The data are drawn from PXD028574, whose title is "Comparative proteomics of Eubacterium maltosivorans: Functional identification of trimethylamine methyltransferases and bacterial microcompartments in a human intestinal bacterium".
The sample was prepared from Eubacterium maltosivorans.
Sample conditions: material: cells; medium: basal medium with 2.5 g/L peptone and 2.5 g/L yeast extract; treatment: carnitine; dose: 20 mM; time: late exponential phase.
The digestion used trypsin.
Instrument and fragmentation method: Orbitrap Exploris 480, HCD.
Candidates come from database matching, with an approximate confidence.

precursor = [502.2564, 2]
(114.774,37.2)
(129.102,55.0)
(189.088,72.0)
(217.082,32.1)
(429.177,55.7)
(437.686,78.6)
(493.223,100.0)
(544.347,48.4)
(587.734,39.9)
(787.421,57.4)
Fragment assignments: 544.347: y5, 787.421: y7, 217.082: b2, 129.102: y1-H2O, 189.088: a2
Peptide candidates:
* DTNEGVQIK | 0.90
Elemental formula: C41H70N12O17 | Mass error: +0.1 ppm | Intensity explained: 46% | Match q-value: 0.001 | Protein: Cobalamin biosynthesis protein CobQ (CPZ25_003435, A0A4P9C4S4) | Protein's organism: Eubacterium maltosivorans | Neutral mass: 1002.498 Da | Stretches of unproven order: D1-T2, N3-E4, G5-K9